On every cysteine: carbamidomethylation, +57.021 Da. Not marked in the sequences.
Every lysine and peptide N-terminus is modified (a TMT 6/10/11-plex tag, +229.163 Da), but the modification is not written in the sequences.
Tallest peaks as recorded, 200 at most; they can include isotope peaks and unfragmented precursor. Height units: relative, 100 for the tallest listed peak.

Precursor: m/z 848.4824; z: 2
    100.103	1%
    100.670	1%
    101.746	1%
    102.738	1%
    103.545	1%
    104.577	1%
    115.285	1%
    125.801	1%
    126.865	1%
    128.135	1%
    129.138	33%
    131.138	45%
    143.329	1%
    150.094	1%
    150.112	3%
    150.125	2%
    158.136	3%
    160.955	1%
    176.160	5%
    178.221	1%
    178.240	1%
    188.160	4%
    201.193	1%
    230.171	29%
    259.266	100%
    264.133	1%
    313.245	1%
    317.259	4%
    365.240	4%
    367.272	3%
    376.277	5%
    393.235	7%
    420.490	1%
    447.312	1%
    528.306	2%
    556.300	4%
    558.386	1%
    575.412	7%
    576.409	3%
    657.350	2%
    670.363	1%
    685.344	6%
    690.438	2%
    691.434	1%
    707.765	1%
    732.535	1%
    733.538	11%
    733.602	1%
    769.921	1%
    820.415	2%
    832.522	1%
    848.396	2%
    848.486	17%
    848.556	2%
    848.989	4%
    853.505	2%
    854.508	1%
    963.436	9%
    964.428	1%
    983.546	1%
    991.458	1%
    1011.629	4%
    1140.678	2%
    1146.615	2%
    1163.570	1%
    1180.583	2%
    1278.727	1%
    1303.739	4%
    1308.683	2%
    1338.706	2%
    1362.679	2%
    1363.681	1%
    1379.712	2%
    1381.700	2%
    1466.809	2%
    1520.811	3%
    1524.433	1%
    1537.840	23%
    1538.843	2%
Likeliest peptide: YYEYDKK
Match probability: 0.99
Formula: C72[13C]12H125N12[15N]3O21 | Calculated mass: 1694.9488 Da | Precursor error: +0.8 ppm | Explained intensity: 47% | Bonds covered: 5 of 6 | Source protein: Spore coat protein C (cotC, P07790) | Species: Bacillus subtilis | Observed mass: 1694.950 Da | Residues whose order the peaks leave open: Y4-D5
Labelled peaks:
128.135  tag reporter
129.138  tag reporter
131.138  tag reporter
230.171  intact tag
365.240  a1
376.277  y1
393.235  b1
528.306  a2
556.300  b2
657.350  a3
685.344  b3
733.538  y2
848.486  precursor++
848.989  precursor++ M+1
963.436  b5
1011.629  y4
1140.678  y5
1303.739  y6

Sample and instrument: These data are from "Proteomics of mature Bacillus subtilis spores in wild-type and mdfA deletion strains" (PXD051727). The sample derives from Bacillus subtilis PY79. Sample conditions: strain: PY79; material: mature spores; extract: high pH reversed-phase peptide fraction; fraction: 4. The protease used was trypsin. Instrument | Orbitrap Fusion.